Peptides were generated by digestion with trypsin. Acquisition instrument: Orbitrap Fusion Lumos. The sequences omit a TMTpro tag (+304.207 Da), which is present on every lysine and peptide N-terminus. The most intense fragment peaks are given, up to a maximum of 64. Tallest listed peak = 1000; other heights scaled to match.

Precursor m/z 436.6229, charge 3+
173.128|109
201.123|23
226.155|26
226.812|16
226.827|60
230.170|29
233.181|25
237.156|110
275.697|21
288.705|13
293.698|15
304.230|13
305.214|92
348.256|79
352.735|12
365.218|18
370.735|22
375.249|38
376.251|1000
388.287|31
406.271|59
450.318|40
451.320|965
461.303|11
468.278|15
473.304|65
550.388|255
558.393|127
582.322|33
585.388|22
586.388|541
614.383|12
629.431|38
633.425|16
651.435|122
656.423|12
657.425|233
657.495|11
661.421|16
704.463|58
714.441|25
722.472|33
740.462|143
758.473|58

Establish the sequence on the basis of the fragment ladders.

Precursor m/z 436.6229 at 3+ works out to 1306.847 Da neutral mass.

y ladder (C-terminus first), start = water + proton (19.018):
y1 451.320: +432.302 = K(+304.21)
y2 550.388: +99.068 = V
y3 651.435: +101.047 = T
y4 722.472: +71.037 = A
MH+ exceeds the last y ion by 585.38, corresponding to an unresolved gap

b fragments, read from the N-terminus, starting with one proton (1.007):
b1 376.251: +375.244 = A with the terminal +304.21
b2 473.304: +97.053 = P
b3 586.388: +113.084 = L/I
b4 657.425: +71.037 = A
b5 758.473: +101.048 = T
End of the b ladder to MH+ - H2O: 531.37 = a mass that would fit K(+304.21) + V

Answer: the peptide is APLATVK, with calculated mass 1306.847 Da. Note that the steps do not separate L from I.

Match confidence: 99%
Assignments: 376.251 b1+, 451.320 y1+, 586.388 b3+, 550.388 y2+, 657.425 b4+, 740.462 b5-H2O+, 558.393 a3+, 651.435 y3+, 173.128 TV-CO internal, 305.214 tag ion, 348.256 a1+, 473.304 b2+, 704.463 y4-H2O+, 758.473 b5+, 629.431 a4+, 722.472 y4+, 201.123 TV internal, 275.697 y2++, 633.425 y3-H2O+, 352.735 y4-H2O++